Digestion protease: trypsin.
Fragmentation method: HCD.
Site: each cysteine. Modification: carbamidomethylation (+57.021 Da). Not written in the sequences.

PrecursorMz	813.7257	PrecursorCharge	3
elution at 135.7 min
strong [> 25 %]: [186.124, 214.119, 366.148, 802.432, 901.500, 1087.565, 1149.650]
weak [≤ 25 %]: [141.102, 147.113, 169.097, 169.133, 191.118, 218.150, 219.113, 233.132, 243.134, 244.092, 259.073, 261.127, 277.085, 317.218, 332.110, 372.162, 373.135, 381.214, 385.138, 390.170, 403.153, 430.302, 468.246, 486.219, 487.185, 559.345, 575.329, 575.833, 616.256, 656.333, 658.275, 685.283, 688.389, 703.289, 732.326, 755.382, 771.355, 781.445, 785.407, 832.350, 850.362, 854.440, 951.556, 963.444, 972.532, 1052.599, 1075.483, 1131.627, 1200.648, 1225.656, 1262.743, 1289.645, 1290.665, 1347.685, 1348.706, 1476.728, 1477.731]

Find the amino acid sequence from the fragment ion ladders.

Precursor: m/z 813.7257; charge: 3+; neutral mass: 2438.155 Da.

y series read C-terminus first; origin at water plus a proton (19.018):
y1 147.113: +128.095 = K
y2 218.150: +71.037 = A
y3 317.218: +99.068 = V
y4 430.302: +113.084 = L/I
y5 559.345: +129.043 = E
y6 688.389: +129.044 = E
y7 802.432: +114.043 = N
y8 901.500: +99.068 = V
y9 972.532: +71.032 = A
y10 1087.565: +115.033 = D
y11 1200.648: +113.083 = L/I
y12 1347.685: +147.037 = M(+15.99)
y13 1476.728: +129.043 = E
Spacing between the final y ion and MH+: 962.43 = residues left unassigned

b series, reading in from the N-terminus, initial value a proton (1.007):
b2 214.119: +213.112 = a gap, perhaps G + R, or N + V
b 616.256: +402.137 = residues left unassigned
b 703.289: +87.033 = S
b 850.362: +147.073 = F
b 963.444: +113.082 = L/I

Result: (213.112 Da)(402.137 Da)SFLEM[Oxidation]LDAVNEELVAK, incomplete where a mass is shown. Read L as L or I.

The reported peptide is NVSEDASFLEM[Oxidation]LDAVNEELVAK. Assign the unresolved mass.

213.112 Da is NV, whose residues add up to 213.111.
402.137 Da is SEDA, whose residues add up to 402.139.
Whole peptide: calculated 2438.152 Da, measured 2438.155.

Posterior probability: 99%
Peak labels:
147.113	y1
186.124	a2
214.119	b2
218.150	y2
233.132	int M[Oxidation]L-CO
243.134	int LE
244.092	int NE
259.073	int EM[Oxidation]-H2O
261.127	int M[Oxidation]L
277.085	int EM[Oxidation]
317.218	y3
332.110	int SED
372.162	int LEM[Oxidation]-H2O
373.135	int NEE
390.170	int LEM[Oxidation]
430.302	y4
486.219	int NEEL
559.345	y5
616.256	b6
685.283	b7-H2O
688.389	y6
703.289	b7
785.407	y7-NH3
802.432	y7
832.350	b8-H2O
850.362	b8
901.500	y8
963.444	b9
972.532	y9
1087.565	y10
1200.648	y11
1347.685	y12
1476.728	y13
1477.731	y13 isotope